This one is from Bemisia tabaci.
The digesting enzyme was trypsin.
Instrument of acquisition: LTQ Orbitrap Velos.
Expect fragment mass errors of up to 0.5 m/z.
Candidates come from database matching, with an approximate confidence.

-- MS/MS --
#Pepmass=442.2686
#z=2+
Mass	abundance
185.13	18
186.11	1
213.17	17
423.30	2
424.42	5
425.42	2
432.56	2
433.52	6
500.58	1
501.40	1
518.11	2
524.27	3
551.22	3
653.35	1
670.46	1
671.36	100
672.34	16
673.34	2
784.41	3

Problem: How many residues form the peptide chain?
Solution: The peptide is 7 residues long.

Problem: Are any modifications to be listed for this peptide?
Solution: Nope.

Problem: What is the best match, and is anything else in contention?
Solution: VIFTIYK
Estimated confidence: high

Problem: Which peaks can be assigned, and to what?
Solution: a2 (185.13), b2 (213.17), y3 (423.30), y4 (524.27), y5-H2O (653.35), y5 (671.36), y5 isotope (672.34), y6 (784.41)

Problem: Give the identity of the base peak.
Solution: The signal at m/z 671.36 is annotated y5: the last 5 residues (FTIYK), charge 1+.

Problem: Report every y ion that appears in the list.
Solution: y3, y4, y5 and y6.

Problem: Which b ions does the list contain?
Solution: b2.

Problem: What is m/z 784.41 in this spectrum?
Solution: It is y6 at m/z 784.41: the last 6 residues (IFTIYK), charge 1+.